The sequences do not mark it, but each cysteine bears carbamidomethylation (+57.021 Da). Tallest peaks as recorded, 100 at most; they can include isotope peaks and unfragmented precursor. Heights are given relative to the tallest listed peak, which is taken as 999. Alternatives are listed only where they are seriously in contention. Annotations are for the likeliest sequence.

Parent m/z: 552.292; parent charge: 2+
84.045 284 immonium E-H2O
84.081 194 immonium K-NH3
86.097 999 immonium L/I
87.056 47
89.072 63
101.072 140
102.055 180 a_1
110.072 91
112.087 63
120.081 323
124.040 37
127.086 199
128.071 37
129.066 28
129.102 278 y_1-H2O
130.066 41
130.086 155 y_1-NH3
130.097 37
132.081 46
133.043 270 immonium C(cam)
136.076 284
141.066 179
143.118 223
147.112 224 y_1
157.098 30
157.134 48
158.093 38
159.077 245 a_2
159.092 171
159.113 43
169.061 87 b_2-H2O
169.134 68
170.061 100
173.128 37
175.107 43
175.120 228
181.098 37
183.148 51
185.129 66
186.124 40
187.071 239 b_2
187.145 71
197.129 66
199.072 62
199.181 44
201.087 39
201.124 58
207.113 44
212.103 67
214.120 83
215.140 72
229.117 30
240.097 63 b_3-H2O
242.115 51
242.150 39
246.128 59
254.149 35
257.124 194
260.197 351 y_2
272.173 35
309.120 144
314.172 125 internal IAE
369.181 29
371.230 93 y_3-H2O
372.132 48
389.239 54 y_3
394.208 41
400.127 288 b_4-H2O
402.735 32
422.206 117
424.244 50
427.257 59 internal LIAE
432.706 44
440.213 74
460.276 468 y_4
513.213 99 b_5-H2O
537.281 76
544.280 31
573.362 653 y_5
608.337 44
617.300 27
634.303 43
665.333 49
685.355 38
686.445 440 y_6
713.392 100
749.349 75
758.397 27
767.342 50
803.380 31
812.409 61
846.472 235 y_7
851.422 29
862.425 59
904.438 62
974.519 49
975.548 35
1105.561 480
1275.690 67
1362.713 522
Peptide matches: {"EGACLIAELK": 0.99}
Chemical formula: C47H82N12O16S; Intensity explained: 49%; Bonds covered: 8 of 9; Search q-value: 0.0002; Protein match: Transcriptional regulatory protein AlgQ (algQ, P15275); Protein positions: 115-124; Taxon: Pseudomonas aeruginosa; Neutral mass: 1102.569 Da; Order taken from the database: E1-G2

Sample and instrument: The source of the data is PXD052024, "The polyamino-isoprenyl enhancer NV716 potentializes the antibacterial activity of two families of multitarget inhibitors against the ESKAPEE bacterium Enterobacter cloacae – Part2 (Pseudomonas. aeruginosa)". Sample source (organism): Pseudomonas aeruginosa BWHPSA046. Recorded for this sample: strain: PAO1; material: total cell lysate; extract: streptavidin enrichment of desthiobiotin-clicked proteins. The sample was digested using trypsin. The spectra were recorded on Q Exactive Plus. Fragment peaks have been charge-reduced to 1+ wherever their charge could be determined.